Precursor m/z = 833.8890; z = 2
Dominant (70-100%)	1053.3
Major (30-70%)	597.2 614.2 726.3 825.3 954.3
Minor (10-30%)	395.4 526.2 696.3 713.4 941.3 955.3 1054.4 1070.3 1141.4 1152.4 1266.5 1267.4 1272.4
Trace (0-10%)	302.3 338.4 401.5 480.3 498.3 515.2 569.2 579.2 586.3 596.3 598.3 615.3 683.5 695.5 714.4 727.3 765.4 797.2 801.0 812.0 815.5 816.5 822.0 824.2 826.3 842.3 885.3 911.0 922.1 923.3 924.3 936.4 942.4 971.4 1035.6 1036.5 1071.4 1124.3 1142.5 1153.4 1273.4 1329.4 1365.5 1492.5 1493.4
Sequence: DGEVNVVEVEAMGYR
How sure: 0.99
Modified residues: none
Calculated monoisotopic mass: 1665.7668 Da
Matched intensity: 90%
Bonds covered: 12 of 14
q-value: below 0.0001
Measured neutral mass: 1665.763 Da
Fragment annotation:
  395.4 y3 +GYR
  526.2 y4 +M
  597.2 y5 +A
  726.3 y6 +E
  825.3 y7 +V
  954.3 y8 +E
  1053.3 y9 +V
  1152.4 y10 +V
  1266.5 y11 +N
  1365.5 y12 +V
  515.2 b5
  614.2 b6 +V
  713.4 b7 +V
  842.3 b8 +E
  941.3 b9 +V
  1070.3 b10 +E
  1141.4 b11 +A
  1272.4 b12 +M
  1329.4 b13 +G
  1492.5 b14 +Y
  579.2 y5-H2O
  936.4 y8-H2O
  596.3 b6-H2O
  696.3 b7-NH3
  824.2 b8-H2O
  923.3 b9-H2O
  924.3 b9-NH3
  1124.3 b11-NH3
  586.3 a6
  598.3 y5 iso1
  615.3 b6 iso1
  714.4 b7 iso1
  727.3 y6 iso1
  826.3 y7 iso1
  942.4 b9 iso1
  955.3 y8 iso1
  1054.4 y9 iso1
  1071.4 b10 iso1
  1142.5 b11 iso1
  1153.4 y10 iso1
  1267.4 y11 iso1
  1273.4 b12 iso1
  1493.4 b14 iso1

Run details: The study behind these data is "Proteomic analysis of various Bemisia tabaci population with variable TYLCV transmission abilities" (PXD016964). Species: Bemisia tabaci. The sample: material: whole adult insects; medium: cotton seedlings. For digestion, trypsin was used. Run on LTQ Orbitrap Velos. Expect fragment mass errors of up to 0.5 m/z.